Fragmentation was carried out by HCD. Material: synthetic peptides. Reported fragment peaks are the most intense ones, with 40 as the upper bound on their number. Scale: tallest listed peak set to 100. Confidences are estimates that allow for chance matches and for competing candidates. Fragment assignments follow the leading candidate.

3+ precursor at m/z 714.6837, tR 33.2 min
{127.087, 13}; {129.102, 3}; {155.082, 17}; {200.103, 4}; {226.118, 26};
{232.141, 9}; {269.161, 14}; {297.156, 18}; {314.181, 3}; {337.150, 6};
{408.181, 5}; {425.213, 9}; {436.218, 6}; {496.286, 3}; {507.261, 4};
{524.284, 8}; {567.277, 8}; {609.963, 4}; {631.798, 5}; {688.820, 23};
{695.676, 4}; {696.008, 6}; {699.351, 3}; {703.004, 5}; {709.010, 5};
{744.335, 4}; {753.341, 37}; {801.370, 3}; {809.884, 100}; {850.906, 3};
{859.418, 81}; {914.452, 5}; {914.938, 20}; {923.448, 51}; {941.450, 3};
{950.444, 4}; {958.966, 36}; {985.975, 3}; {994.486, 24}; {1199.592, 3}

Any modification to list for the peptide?
Yes, it has carbamidomethylation on C11.

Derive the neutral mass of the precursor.
2141.029 Da. Working: subtract the proton mass 1.00728 from the m/z, then multiply by 3.

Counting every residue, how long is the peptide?
Length: 21 residues.

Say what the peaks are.
a2 = 127.09; b2 = 155.08; int(AQ) = 200.10; b3 = 226.12; y2 = 232.14; a4 = 269.16; b4 = 297.16; b5 = 425.21; a6 = 496.29; b6-NH3 = 507.26; b6 = 524.28; y11 2+ = 567.28; y12 2+ = 631.80; y13 2+ = 688.82; y20 3+ = 695.68; y20 3+ 13C = 696.01; y7-NH3 = 699.35; p-NH3 3+ = 709.01; y14-H2O 2+ = 744.34; y14 2+ = 753.34; y15-NH3 2+ = 801.37; y15 2+ = 809.88; y16-NH3 2+ = 850.91; y16 2+ = 859.42; y17-NH3 2+ = 914.94; y17 2+ = 923.45; y18-NH3 2+ = 950.44; y18 2+ = 958.97; y19-NH3 2+ = 985.98; y19 2+ = 994.49

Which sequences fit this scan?
GPAAQVLENEC(+57.02)GSLGRAAEGR (confidence 99%)